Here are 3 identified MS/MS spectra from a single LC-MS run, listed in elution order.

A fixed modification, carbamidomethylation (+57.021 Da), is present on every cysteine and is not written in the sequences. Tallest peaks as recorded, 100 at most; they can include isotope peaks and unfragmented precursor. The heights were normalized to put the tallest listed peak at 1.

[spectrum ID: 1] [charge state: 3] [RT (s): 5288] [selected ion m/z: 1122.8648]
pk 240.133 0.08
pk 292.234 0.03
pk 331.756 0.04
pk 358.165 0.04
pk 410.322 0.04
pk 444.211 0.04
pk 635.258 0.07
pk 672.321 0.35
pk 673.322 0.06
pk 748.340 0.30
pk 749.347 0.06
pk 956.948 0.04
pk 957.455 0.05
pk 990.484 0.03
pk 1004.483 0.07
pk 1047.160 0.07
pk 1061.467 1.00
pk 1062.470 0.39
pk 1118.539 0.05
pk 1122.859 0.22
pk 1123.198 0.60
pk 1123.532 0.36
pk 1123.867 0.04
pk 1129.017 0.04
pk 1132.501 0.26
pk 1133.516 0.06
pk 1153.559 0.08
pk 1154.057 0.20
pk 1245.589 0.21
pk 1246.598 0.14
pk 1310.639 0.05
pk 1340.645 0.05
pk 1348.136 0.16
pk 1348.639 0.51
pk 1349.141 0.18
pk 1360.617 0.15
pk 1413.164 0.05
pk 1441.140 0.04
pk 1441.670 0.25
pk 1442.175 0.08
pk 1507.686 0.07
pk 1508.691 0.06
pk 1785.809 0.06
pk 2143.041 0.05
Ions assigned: y5 = 635.258 | y6 = 748.340 | y9 = 1061.467 | y10 = 1132.501 | y11 = 1245.589 | y12 = 1360.617 | y13 = 1507.686 | y17++ = 956.948 | y24++ = 1348.136 | b3 = 358.165 | b6 = 672.321 | b21++ = 1153.559 | parent+++ = 1122.859 | internal-EKGE = 444.211 | b6 iso1 = 673.322 | y6 iso1 = 749.347 | y17++ iso1 = 957.455 | y9 iso1 = 1062.470 | parent+++ iso1 = 1123.198 | parent+++ iso2 = 1123.532 | parent+++ iso3 = 1123.867 | b21++ iso1 = 1154.057 | y11 iso1 = 1246.598 | y24++ iso1 = 1348.639 | y24++ iso2 = 1349.141 | y13 iso1 = 1508.691
Top candidate: LDEKGEPTLELNDKGGYFDLAPTDLGENCR
Confidence in the match: high
Could also be: none in contention
Matched intensity: 83%
Source protein: Glutamine synthetase (glnA, P12425)
Position in protein: 140-169
Taxon: Bacillus subtilis
Residues whose order the peaks leave open: L1-E3, K4-E6, P7-D13, K14-Y17, P22-D24, G26-R30

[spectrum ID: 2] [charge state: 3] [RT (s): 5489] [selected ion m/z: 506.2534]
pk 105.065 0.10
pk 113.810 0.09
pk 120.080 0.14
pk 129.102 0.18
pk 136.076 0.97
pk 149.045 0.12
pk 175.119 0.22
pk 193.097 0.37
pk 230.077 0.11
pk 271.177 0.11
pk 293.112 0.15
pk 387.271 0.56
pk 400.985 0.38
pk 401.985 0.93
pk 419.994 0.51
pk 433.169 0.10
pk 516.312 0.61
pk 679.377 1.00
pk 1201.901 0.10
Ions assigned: y1 = 175.119 | y3 = 387.271 | y4 = 516.312 | y5 = 679.377 | y2-NH3 = 271.177 | a2 = 193.097 | internal-GDG = 230.077 | internal-YE = 293.112 | immonium F = 120.080 | immonium Y = 136.076
Top candidate: GYQFGDGIYEVIR
Confidence in the match: high
Could also be: none in contention
Matched intensity: 63%
Source protein: D-alanine aminotransferase (dat, O07597)
Position in protein: 23-35
Taxon: Bacillus subtilis
Residues whose order the peaks leave open: G1-I8, V11-I12

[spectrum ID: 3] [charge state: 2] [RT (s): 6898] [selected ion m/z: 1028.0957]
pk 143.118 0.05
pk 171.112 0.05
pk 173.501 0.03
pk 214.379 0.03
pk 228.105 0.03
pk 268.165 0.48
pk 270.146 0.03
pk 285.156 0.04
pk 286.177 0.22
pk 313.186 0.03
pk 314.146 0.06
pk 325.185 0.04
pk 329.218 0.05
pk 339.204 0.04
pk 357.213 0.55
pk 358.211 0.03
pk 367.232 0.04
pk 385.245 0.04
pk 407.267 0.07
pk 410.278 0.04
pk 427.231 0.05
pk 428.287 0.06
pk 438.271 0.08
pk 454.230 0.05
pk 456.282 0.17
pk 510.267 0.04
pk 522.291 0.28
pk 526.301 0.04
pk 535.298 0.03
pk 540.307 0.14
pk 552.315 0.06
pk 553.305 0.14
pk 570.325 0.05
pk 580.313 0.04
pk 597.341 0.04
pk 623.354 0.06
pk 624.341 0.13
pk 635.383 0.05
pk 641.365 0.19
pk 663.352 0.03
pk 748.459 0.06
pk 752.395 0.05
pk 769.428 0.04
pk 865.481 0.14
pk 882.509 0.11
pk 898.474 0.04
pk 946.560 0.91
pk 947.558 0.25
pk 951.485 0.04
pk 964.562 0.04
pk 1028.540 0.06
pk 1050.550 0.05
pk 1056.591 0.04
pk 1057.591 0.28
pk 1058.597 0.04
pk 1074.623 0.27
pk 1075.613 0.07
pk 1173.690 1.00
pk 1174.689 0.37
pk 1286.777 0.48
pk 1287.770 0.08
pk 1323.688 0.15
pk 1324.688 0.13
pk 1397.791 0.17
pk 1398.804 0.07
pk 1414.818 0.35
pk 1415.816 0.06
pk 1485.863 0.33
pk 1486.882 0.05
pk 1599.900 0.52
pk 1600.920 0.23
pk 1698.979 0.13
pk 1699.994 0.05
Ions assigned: y3 = 407.267 | y4 = 522.291 | y5 = 635.383 | y6 = 748.459 | y8 = 946.560 | y9 = 1074.623 | y10 = 1173.690 | y11 = 1286.777 | y12 = 1414.818 | y13 = 1485.863 | y14 = 1599.900 | y15 = 1698.979 | b3 = 286.177 | b4 = 357.213 | b5 = 456.282 | b6 = 570.325 | b7 = 641.365 | b8 = 769.428 | b9 = 882.509 | y9-H2O = 1056.591 | y9-NH3 = 1057.591 | y12-NH3 = 1397.791 | b3-H2O = 268.165 | b4-H2O = 339.204 | b5-H2O = 438.271 | b6-H2O = 552.315 | b6-NH3 = 553.305 | b7-H2O = 623.354 | b7-NH3 = 624.341 | b8-NH3 = 752.395 | b9-NH3 = 865.481 | b10-NH3 = 964.562 | a4 = 329.218 | a5 = 428.287 | internal-AV-CO = 143.118 | internal-AV = 171.112 | internal-AVN = 285.156 | internal-AQI = 313.186 | internal-NAQ = 314.146 | internal-VQP = 325.185 | internal-TLAV = 385.245 | internal-NAQI = 427.231 | internal-PTLID = 540.307 | y8 iso1 = 947.558 | y9-NH3 iso1 = 1058.597 | y10 iso1 = 1174.689 | y11 iso1 = 1287.770 | y12-NH3 iso1 = 1398.804 | y12 iso1 = 1415.816 | y15 iso1 = 1699.994
Top candidate: ATLAVNAQIVQPTLIDFLK
Confidence in the match: very high
Could also be: none in contention
Matched intensity: 87%
Source protein: Flagellar hook-associated protein 3 (flgL, P96501)
Position in protein: 280-298
Taxon: Bacillus subtilis
Residues whose order the peaks leave open: A1-L3, P12-T13, F17-K19

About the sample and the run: Species listed for the study: Escherichia coli and Bacillus subtilis subsp. subtilis 6051-HGW. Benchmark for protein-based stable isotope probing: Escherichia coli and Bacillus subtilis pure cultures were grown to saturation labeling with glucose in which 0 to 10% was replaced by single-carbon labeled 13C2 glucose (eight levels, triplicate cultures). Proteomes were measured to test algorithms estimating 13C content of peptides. Recorded for this sample: strain: ATCC 6051; material: cells; medium: Bacillus minimal medium with glucose; treatment: glucose-2-13C labeling; dose: 0% 13C2 glucose (natural abundance). Protease for the digest: trypsin. Mass spectrometer Q Exactive Plus, fragmentation HCD.